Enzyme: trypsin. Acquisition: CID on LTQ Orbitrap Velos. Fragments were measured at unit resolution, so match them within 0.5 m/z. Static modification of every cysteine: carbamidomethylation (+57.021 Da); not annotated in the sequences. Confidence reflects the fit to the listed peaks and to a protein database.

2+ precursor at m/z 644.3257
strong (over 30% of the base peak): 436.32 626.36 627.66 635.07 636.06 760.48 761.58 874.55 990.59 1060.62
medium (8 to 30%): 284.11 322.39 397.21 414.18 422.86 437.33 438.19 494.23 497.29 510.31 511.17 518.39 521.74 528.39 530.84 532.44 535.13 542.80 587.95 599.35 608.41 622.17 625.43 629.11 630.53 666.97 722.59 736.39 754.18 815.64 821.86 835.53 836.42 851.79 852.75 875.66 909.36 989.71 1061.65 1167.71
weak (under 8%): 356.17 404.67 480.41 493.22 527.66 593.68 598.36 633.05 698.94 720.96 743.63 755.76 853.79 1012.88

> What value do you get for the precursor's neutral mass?
1286.637 Da, found by subtracting 1.00728 from the m/z and multiplying the difference by 2.

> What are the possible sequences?
LNADNPQVNFR
ID confidence: 99%

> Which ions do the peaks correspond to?
y2 at 322.39; b4-17 at 397.21; b4 at 414.18; y3 at 436.32; y3+i at 437.33; b5-18 at 510.31; y4-17 at 518.39; b5 at 528.39; y9^2 at 530.84; y10^2 at 587.95; b6-17 at 608.41; b6 at 625.43; parent-18^2 at 635.07; b7-17 at 736.39; y6 at 760.48; y6+i at 761.58; b8-17 at 835.53; y7 at 874.55; y7+i at 875.66; y8 at 989.71; y9 at 1060.62; y9+i at 1061.65

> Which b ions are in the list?
b4, b5 and b6.

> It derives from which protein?
Cellulase (BN1723_002109, A0A0G4KZT9), residues 206 to 216; the same sequence is also encoded elsewhere (other genes: 3).